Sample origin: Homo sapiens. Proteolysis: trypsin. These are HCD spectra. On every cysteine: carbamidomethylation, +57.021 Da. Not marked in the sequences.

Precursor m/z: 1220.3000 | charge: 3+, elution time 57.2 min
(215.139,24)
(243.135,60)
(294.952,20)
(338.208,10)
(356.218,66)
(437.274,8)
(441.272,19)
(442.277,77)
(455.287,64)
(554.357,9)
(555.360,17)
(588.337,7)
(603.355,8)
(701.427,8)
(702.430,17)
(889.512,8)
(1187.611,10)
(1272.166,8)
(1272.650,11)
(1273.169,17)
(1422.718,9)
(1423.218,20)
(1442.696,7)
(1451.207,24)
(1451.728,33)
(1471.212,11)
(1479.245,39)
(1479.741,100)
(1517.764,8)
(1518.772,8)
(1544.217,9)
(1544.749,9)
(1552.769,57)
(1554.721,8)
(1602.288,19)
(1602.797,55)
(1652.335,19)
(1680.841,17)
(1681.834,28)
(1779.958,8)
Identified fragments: a2 (215.139) | b2 (243.135) | b3-H2O (338.208) | b3 (356.218) | b4-H2O (437.274) | y4 (442.277) | b4 (455.287) | b5 (554.357) | y5 (555.360) | b6 (701.427) | y6 (702.430) | y20++ (1187.611) | y22++ (1272.650) | y25++ (1422.718) | y25++ iso1 (1423.218) | y26-NH3++ (1442.696) | y26++ (1451.207) | y27-NH3++ (1471.212) | b27++ (1479.245) | y27++ (1479.741) | y13 (1518.772) | y28-NH3++ (1544.749) | b28++ (1552.769) | y29++ (1602.797) | y30++ (1652.335) | y14 (1681.834)
Best candidate: ELIVVFGGGNEGIVDELHVYN(+0.98)TATNQWFIPAVR - doubtful, 35%; else ELIVVFGGGNEGIVDELHVYNTATN(+0.98)QWFIPAVR - doubtful, 30%; else ELIVVFGGGNEGIVDELHVYNTATNQ(+0.98)WFIPAVR - doubtful, 25%
The site of the modification is ambiguous.
From protein: Host cell factor 1 (HCFC1, P51610); Position in protein: 43-75; Observed mass: 3657.878 Da